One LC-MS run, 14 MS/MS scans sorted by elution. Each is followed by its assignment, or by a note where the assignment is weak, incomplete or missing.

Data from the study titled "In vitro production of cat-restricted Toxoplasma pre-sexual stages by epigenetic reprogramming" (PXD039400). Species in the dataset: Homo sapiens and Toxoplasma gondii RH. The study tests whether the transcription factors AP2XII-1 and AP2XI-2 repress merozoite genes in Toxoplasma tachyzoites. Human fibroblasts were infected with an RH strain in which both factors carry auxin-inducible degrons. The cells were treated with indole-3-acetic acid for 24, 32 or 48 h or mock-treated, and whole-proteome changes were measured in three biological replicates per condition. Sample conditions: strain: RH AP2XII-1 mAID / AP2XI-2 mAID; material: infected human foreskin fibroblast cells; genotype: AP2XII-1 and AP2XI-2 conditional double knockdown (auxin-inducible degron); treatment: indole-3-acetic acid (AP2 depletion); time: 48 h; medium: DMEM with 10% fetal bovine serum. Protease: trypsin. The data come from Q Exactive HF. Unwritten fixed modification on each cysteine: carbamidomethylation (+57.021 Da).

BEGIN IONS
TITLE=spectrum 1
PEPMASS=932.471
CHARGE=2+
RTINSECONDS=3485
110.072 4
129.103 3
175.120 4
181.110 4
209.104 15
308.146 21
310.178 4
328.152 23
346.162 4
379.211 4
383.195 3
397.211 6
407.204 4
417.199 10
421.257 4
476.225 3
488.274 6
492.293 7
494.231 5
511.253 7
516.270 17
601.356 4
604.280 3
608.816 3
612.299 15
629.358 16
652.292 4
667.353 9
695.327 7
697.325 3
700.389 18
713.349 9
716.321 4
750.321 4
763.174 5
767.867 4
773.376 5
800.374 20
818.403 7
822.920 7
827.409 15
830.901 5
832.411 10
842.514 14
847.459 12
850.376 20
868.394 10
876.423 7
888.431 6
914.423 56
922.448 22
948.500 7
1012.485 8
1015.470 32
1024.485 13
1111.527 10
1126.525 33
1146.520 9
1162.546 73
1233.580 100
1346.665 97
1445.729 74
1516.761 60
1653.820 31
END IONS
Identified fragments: {"310.178": "y2", "397.211": "y3", "511.253": "y4", "612.299": "y5", "713.349": "y6", "800.374": "y7", "914.423": "y8", "1015.470": "y9", "1162.546": "y10", "1233.580": "y11", "1346.665": "y12", "1445.729": "y13", "1516.761": "y14", "1653.820": "y15", "827.409": "y15²⁺", "209.104": "b2", "346.162": "b3", "417.199": "b4", "516.270": "b5", "629.358": "b6", "700.389": "b7", "847.459": "b8", "948.500": "b9", "129.103": "y1-H2O", "494.231": "y4-NH3", "695.327": "y6-H2O", "818.403": "y15-H2O²⁺", "328.152": "b3-H2O", "767.867": "b15-H2O²⁺", "181.110": "a2", "488.274": "a5", "601.356": "a6", "922.448": "precursor-H2O²⁺", "379.211": "int. AHAV", "421.257": "int. HAVL", "110.072": "immonium H"}
Proposed peptide: HAHAVLAFTNSTTNSYK as its M+2 isotope (almost certain, 98%)

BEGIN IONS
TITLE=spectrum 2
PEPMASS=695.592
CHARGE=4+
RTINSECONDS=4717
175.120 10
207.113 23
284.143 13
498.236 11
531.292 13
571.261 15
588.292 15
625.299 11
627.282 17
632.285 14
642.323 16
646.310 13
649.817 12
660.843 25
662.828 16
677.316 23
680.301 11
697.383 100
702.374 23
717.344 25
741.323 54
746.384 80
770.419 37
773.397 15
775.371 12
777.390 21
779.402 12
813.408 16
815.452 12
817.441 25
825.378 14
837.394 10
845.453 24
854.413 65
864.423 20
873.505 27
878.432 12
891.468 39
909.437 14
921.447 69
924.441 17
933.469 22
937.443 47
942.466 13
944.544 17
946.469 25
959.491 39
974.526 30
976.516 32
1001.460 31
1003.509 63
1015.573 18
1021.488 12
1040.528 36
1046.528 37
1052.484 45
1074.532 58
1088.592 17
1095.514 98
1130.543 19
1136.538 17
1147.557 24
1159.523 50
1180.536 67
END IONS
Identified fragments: {"817.441": "y8", "946.469": "y9", "1003.509": "y10", "1074.532": "y11", "649.817": "y13²⁺", "878.432": "y18²⁺", "775.371": "b16-H2O²⁺"}
Proposed peptide: IAPSSPADFHSVAAESHAGEGVGLNTEK as its M+1 isotope (about even, 60%)

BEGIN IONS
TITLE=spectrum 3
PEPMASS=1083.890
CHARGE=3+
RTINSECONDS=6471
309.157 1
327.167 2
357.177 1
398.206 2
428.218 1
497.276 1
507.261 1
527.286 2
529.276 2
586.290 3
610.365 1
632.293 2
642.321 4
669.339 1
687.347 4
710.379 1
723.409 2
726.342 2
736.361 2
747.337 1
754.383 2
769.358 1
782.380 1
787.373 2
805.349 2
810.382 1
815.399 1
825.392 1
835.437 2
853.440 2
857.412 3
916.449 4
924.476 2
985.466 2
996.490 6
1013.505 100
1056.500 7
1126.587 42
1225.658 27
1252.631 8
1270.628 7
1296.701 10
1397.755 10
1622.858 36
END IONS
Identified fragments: {"529.276": "y5", "586.290": "y6", "687.347": "y7", "815.399": "y8", "916.449": "y9", "1013.505": "y10", "507.261": "y10²⁺", "1126.587": "y11", "1225.658": "y12", "1296.701": "y13", "1397.755": "y14", "1622.858": "y16", "1270.628": "b15", "669.339": "y7-H2O", "754.383": "y15-H2O²⁺", "853.440": "y17-H2O²⁺", "723.409": "b8-H2O", "996.490": "b11-H2O", "1252.631": "b15-H2O", "309.157": "int. TPQ-H2O", "327.167": "int. TPQ", "357.177": "int. PTAS", "398.206": "int. ATPQ", "428.218": "int. TPQT", "497.276": "int. PQTAV", "527.286": "int. PTASAV"}
Proposed peptide: TLPTASAVDSAGGAAPSATPQTAVLPTQTGPAEGR as its M+1 isotope (highly likely, 90%)

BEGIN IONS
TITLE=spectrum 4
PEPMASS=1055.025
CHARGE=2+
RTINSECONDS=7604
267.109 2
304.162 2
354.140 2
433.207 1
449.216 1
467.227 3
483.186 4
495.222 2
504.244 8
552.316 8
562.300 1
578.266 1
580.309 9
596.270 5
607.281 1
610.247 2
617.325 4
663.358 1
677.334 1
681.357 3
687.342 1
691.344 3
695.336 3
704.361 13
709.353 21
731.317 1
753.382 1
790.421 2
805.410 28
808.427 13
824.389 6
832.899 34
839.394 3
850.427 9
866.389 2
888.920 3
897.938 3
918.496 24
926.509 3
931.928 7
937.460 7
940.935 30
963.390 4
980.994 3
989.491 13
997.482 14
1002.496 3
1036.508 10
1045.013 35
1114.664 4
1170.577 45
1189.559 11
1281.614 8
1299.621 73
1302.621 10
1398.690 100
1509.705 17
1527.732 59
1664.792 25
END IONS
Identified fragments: {"304.162": "y2", "433.207": "y3", "504.244": "y4", "617.325": "y5", "704.361": "y6", "805.410": "y7", "918.496": "y8", "1170.577": "y10", "1299.621": "y11", "1398.690": "y12", "1527.732": "y13", "1664.792": "y14", "832.899": "y14²⁺", "940.935": "y16²⁺", "997.482": "y17²⁺", "580.309": "b5", "709.353": "b6", "808.427": "b7", "937.460": "b8", "1189.559": "b10", "1302.621": "b11", "687.342": "y6-NH3", "1281.614": "y11-H2O", "1509.705": "y13-H2O", "824.389": "y14-NH3²⁺", "888.920": "y15-NH3²⁺", "931.928": "y16-H2O²⁺", "562.300": "b5-H2O", "691.344": "b6-H2O", "790.421": "b7-H2O", "552.316": "a5", "681.357": "a6", "1045.013": "precursor-H2O²⁺", "267.109": "int. EH", "354.140": "int. SEH", "467.227": "int. LSEH", "483.186": "int. SEHE", "495.222": "int. EHEV"}
Proposed peptide: ILSEHEVEDHLTSIAERE as its M+2 isotope (almost certain, 99%)

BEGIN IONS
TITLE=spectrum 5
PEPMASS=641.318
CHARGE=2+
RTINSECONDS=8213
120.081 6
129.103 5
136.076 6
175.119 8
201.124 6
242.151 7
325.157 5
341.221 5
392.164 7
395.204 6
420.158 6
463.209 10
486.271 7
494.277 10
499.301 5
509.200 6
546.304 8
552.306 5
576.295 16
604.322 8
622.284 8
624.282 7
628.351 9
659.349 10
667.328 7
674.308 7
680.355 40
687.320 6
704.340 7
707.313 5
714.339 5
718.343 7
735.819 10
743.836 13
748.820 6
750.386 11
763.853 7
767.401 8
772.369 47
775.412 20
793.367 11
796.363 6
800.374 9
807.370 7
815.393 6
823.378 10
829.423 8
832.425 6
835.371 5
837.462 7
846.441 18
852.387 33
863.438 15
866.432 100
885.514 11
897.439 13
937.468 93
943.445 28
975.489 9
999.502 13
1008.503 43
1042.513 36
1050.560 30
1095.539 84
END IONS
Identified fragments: {"175.119": "y1", "395.204": "y3", "494.277": "y4", "680.355": "y5", "866.432": "y6", "937.468": "y7", "1008.503": "y8", "1095.539": "y9", "136.076": "immonium Y"}
Proposed peptide: SPSAAWWVYGR as its M+2 isotope (almost certain, 99%)

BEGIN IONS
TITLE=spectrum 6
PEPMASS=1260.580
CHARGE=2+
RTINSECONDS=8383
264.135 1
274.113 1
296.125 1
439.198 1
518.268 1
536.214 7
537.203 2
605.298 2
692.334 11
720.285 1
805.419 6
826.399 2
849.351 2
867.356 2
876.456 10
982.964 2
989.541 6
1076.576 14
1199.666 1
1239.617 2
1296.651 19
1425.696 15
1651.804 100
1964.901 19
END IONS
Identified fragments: {"518.268": "y6", "605.298": "y7", "692.334": "y8", "805.419": "y9", "876.456": "y10", "989.541": "y11", "1076.576": "y12", "1239.617": "y13", "1296.651": "y14", "1425.696": "y15", "1651.804": "y17", "826.399": "y17²⁺", "1964.901": "y20", "982.964": "y20²⁺", "439.198": "b3", "867.356": "b7", "536.214": "b4-H2O", "537.203": "b4-NH3", "849.351": "b7-H2O", "264.135": "a2"}
Proposed peptide: QYFDPSEPEEGYSLAISSGTGGAR as its M+2 isotope (almost certain, 99%)

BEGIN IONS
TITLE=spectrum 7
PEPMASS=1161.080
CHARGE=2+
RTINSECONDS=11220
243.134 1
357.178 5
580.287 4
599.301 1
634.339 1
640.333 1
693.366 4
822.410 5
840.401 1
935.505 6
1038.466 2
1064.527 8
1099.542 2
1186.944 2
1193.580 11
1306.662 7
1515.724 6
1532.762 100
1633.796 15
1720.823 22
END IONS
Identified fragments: {"580.287": "y4", "693.366": "y5", "822.410": "y6", "935.505": "y7", "1064.527": "y8", "1193.580": "y9", "1306.662": "y10", "1532.762": "y12", "1633.796": "y13", "1720.823": "y14", "243.134": "b2", "357.178": "b3", "599.301": "b5", "1515.724": "y12-NH3"}
Proposed peptide: IENLESTPELEELELYQNR as its M+2 isotope (almost certain, 99%)

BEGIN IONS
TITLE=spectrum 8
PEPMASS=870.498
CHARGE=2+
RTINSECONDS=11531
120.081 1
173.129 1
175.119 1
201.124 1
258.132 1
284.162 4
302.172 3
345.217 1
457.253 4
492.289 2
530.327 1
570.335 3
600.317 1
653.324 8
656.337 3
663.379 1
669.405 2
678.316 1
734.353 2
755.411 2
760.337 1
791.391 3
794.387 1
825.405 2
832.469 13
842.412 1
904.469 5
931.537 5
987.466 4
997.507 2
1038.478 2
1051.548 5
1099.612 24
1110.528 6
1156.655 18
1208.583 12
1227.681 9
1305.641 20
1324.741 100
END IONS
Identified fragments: {"175.119": "y1", "457.253": "y4", "570.335": "y5", "669.405": "y6", "832.469": "y7", "931.537": "y8", "1156.655": "y11", "1227.681": "y12", "1324.741": "y13", "201.124": "b2", "302.172": "b3", "284.162": "b3-H2O", "173.129": "a2"}
Proposed peptide: SLTLPAGPAVYVLPGQR as its M+1 isotope (almost certain, 99%)

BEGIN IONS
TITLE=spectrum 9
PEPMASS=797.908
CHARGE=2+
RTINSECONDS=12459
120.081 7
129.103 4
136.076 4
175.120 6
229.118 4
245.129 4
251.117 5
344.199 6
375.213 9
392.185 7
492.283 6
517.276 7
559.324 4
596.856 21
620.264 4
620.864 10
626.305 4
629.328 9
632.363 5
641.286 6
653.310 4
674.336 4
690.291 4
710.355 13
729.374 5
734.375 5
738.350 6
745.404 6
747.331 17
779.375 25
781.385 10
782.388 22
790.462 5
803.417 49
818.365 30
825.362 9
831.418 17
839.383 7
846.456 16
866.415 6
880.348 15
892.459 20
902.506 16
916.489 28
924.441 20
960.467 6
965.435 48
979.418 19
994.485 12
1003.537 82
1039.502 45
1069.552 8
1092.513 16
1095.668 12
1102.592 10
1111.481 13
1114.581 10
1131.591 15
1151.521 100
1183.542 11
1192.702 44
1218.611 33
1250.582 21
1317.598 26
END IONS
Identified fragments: {"175.120": "y1", "632.363": "y5", "803.417": "y7", "916.489": "y8", "1003.537": "y9", "1131.591": "y10", "1218.611": "y11", "229.118": "b2", "729.374": "y6-NH3", "1114.581": "y10-NH3", "674.336": "y12-H2O²⁺", "120.081": "immonium F"}
Proposed peptide: IDFSQSLGNWASIR as its M+1 isotope (almost certain, 99%)

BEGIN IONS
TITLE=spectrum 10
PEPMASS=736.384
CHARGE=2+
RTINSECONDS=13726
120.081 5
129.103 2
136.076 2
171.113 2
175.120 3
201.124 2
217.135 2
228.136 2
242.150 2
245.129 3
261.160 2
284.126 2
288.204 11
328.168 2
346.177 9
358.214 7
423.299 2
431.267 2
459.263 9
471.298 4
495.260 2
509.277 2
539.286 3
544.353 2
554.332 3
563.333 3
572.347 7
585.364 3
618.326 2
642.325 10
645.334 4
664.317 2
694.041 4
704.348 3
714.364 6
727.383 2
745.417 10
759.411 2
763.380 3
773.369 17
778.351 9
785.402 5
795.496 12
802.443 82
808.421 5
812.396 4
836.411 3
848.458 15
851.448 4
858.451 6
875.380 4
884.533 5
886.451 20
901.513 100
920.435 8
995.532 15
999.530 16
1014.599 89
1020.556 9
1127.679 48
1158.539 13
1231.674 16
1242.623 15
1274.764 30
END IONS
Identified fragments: {"495.260": "y4", "642.325": "y5", "773.369": "y6", "886.451": "y7", "999.530": "y8", "1242.623": "y10", "228.136": "b3", "129.103": "y1-H2O", "120.081": "immonium F"}
Proposed peptide: GAVNELLMFNSFK as its M+2 isotope (highly likely, 85%)

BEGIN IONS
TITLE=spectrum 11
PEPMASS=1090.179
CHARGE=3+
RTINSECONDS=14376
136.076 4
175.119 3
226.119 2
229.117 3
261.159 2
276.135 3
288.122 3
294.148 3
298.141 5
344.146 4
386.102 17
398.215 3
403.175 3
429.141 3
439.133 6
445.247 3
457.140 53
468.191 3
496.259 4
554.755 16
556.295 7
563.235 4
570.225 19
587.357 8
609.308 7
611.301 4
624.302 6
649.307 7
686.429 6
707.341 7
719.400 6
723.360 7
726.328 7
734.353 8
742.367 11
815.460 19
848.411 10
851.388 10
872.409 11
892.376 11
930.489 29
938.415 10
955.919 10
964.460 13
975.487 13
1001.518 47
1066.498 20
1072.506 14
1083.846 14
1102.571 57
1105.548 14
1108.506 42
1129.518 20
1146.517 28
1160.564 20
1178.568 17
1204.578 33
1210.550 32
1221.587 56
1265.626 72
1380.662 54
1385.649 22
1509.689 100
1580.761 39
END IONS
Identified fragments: {"175.119": "y1", "587.357": "y5", "686.429": "y6", "815.460": "y7", "930.489": "y8", "1001.518": "y9", "1102.571": "y10", "1265.626": "y11", "1380.662": "y12", "1509.689": "y13", "1580.761": "y14", "1108.506": "b11", "554.755": "b11²⁺", "1221.587": "b12", "611.301": "b12²⁺", "892.376": "b8-NH3", "1204.578": "b12-NH3", "734.353": "b14-H2O²⁺", "1083.846": "precursor-H2O³⁺", "229.117": "int. EV", "344.146": "int. DEV", "136.076": "immonium Y"}
Proposed peptide: QEPPRDDAAGALYTTTAEDYTADEVAELVR as its M+1 isotope (highly likely, 90%)

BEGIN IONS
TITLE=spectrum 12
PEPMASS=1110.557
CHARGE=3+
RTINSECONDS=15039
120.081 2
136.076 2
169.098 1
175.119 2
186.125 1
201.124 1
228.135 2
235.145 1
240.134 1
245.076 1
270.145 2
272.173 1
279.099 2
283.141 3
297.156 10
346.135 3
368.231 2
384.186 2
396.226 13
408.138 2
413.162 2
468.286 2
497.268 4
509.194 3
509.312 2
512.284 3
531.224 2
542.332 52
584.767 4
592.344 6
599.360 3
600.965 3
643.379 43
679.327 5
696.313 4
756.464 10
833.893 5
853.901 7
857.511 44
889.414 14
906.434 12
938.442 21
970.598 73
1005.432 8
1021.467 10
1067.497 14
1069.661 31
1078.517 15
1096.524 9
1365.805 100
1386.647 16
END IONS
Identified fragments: {"542.332": "y5", "643.379": "y6", "756.464": "y7", "857.511": "y8", "970.598": "y9", "1069.661": "y10", "599.360": "y11²⁺", "1365.805": "y13", "906.434": "b8", "1021.467": "b9", "889.414": "b8-NH3", "235.145": "a2", "169.098": "int. PA", "201.124": "int. TV", "228.135": "int. NL", "245.076": "int. DE", "270.145": "int. TPA", "279.099": "int. YD", "283.141": "int. PGQ", "297.156": "int. PAQ", "384.186": "int. TPGQ", "396.226": "int. PAQV", "408.138": "int. YDE", "509.312": "int. PAQVI", "120.081": "immonium F", "136.076": "immonium Y"}
Proposed peptide: VYSNNTNLDFSTVYDETPAQVITLTPGQLK as its M+1 isotope (highly likely, 90%)

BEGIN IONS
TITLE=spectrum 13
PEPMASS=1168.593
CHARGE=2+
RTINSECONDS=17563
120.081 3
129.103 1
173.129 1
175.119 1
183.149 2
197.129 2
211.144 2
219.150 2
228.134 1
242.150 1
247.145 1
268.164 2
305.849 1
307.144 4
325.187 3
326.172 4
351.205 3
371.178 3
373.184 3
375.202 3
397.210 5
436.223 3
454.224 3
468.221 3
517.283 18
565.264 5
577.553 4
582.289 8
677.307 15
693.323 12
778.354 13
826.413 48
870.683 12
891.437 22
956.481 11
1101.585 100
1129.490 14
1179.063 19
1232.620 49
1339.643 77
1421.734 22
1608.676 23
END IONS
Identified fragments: {"307.144": "y2", "517.283": "y4", "677.307": "y5", "778.354": "y6", "891.437": "y7", "1101.585": "y9", "1232.620": "y10", "247.145": "b2", "375.202": "b3", "956.481": "b9", "129.103": "y1-H2O", "219.150": "a2", "183.149": "int. PL-CO", "197.129": "int. PV", "211.144": "int. PL", "325.187": "int. QPV", "326.172": "int. PVE", "371.178": "int. CPL", "373.184": "int. FQP", "397.210": "int. PVEA", "582.289": "int. PVEANA", "120.081": "immonium F"}
Proposed peptide: VFQPVEANAFMPLLTCPLCK as its M+1 isotope (almost certain, 99%)

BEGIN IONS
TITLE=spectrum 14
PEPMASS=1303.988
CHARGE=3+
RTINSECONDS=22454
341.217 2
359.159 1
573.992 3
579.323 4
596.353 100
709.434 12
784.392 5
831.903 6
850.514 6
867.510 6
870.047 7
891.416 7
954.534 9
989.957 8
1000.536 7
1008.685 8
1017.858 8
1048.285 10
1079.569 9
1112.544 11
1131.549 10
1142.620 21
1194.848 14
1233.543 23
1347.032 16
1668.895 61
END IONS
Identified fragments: {"596.353": "y5", "709.434": "y6", "867.510": "y8", "954.534": "y9", "1142.620": "y11", "1668.895": "y17", "359.159": "b4", "579.323": "y5-NH3", "1112.544": "b11-H2O"}
Proposed peptide: SVDGVTELTDLLSCSFSDTVLPSALSASTSSALPPNLR as its M+2 isotope (about even, 60%)